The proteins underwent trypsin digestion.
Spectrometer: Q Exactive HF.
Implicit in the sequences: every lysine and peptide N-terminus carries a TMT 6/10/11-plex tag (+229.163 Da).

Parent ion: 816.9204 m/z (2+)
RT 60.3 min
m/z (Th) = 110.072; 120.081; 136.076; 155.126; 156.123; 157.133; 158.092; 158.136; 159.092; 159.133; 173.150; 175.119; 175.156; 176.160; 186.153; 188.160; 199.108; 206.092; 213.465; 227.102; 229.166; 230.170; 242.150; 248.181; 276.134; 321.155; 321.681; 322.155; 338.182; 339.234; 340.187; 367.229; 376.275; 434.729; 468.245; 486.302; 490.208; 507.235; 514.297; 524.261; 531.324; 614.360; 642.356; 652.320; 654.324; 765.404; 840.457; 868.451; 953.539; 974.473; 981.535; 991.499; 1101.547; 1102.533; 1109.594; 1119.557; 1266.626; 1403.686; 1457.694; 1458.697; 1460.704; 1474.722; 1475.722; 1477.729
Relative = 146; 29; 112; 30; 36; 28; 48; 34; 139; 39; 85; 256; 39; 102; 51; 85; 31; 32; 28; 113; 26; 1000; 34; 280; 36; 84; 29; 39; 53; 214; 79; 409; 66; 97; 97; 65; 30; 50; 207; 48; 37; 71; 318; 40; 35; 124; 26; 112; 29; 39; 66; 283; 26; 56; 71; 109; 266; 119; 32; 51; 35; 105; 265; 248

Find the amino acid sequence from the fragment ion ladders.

The uncharged mass of the precursor at m/z 816.9204 (2+) is 1631.826 Da.

The y ions, taken from the C-terminus, build up from water plus a proton (19.018):
y1 175.119: +156.101 = R
y2 338.182: +163.063 = Y
y3 524.261: +186.079 = W
y4 652.320: +128.059 = Q
y5 765.404: +113.084 = L/I
y7 991.499: +226.095 = possibly E + P
y8 1119.557: +128.058 = Q
y9 1266.626: +147.069 = F
Subtracting the last y ion from MH+: 366.21 = H with the terminal +229.16

From a start of one proton (1.007), the b ions read from the N-terminal end:
b1 367.229: +366.222 = H with the terminal +229.16
b2 514.297: +147.068 = F
b3 642.356: +128.059 = Q
b5 868.451: +226.095 = possibly E + P
b6 981.535: +113.084 = L/I
b7 1109.594: +128.059 = Q
From the end of the b ladder to the whole peptide (MH+, less water): 505.23 = a stretch that the mass alone does not identify

Sequence with mass gaps: HFQ<226.095>LQWYR. Mass does not tell L from I, so L stands for either.

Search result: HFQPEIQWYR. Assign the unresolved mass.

226.095 = PE (calculated 226.095)
Peptide mass: 1631.841 Da (calculated).

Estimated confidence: 0.99
What each peak is: imm H at 110.072, imm F at 120.081, imm Y at 136.076, y1-NH3 at 158.092, imm W at 159.092, y1 at 175.119, internal-PE-CO at 199.108, internal-PE at 227.102, tag ion at 230.170, internal-IQ at 242.150, internal-FQ at 276.134, y2-NH3 at 321.155, y2-NH3 iso1 at 322.155, y2 at 338.182, a1 at 339.234, internal-PEI at 340.187, b1 at 367.229, b5^2 at 434.729, internal-QPEI at 468.245, a2 at 486.302, y3-NH3 at 507.235, b2 at 514.297, y3 at 524.261, a3 at 614.360, b3 at 642.356, y4 at 652.320, internal-PEIQW at 654.324, y5 at 765.404, a5 at 840.457, b5 at 868.451, a6 at 953.539, y7-NH3 at 974.473, b6 at 981.535, y7 at 991.499, y8-H2O at 1101.547, y8-NH3 at 1102.533, b7 at 1109.594, y8 at 1119.557, y9 at 1266.626